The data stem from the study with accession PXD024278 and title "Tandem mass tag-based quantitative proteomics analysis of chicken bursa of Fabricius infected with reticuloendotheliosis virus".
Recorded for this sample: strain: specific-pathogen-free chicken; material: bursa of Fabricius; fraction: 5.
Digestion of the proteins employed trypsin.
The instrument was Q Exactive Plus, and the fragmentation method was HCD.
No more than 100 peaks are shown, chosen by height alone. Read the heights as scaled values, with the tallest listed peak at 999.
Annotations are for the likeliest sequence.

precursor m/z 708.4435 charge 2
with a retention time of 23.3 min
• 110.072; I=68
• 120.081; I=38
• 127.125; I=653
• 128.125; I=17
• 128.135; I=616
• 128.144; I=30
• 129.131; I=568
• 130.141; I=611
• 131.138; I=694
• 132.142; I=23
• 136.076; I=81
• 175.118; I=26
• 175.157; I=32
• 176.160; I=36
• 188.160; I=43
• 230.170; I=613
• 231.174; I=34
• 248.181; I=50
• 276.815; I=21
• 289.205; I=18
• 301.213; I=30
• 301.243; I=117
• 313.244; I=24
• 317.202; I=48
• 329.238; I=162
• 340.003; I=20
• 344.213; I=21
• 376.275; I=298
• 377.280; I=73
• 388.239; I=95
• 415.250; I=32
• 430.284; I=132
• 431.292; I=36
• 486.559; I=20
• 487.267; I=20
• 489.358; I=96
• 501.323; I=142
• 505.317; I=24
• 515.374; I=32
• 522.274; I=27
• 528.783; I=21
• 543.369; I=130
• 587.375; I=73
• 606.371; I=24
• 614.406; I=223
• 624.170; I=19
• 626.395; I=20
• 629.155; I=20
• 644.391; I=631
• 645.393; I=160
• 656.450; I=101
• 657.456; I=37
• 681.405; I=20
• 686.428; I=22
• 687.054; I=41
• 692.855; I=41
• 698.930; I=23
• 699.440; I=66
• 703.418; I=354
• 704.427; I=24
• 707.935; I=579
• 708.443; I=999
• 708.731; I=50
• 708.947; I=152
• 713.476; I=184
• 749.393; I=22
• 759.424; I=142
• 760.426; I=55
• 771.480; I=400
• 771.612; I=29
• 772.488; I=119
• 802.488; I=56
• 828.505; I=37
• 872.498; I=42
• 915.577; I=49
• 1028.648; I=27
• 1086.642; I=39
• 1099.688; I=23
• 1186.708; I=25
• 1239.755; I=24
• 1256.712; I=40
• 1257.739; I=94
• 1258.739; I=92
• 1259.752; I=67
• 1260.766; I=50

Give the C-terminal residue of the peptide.
Lysine, i.e. K.

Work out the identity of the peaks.
376.275 y1; 505.317 y2; 606.371 y3; 703.418 y4; 802.488 y5; 915.577 y6; 1028.648 y7; 1099.688 y8; 317.202 b1; 388.239 b2; 501.323 b3; 614.406 b4; 713.476 b5; 289.205 a1; 699.440 precursor-H2O++; 708.443 precursor++; 230.170 whole tag; 127.125 reporter; 128.125 reporter; 128.135 reporter; 129.131 reporter; 130.141 reporter; 131.138 reporter; 132.142 reporter 13C; 231.174 whole tag 13C; 377.280 y1 13C; 704.427 y4 13C; 708.947 precursor++ 13C

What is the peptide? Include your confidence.
#1 (tmt)-SAILVPTEK(tmt) - probable, 90%

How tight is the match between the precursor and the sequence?
The error is -5.4 ppm, given a calculated m/z of 708.4473.

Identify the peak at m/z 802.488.
Ion y5 is the peak at m/z 802.488: the last 5 residues (VPTEK), charge 1+.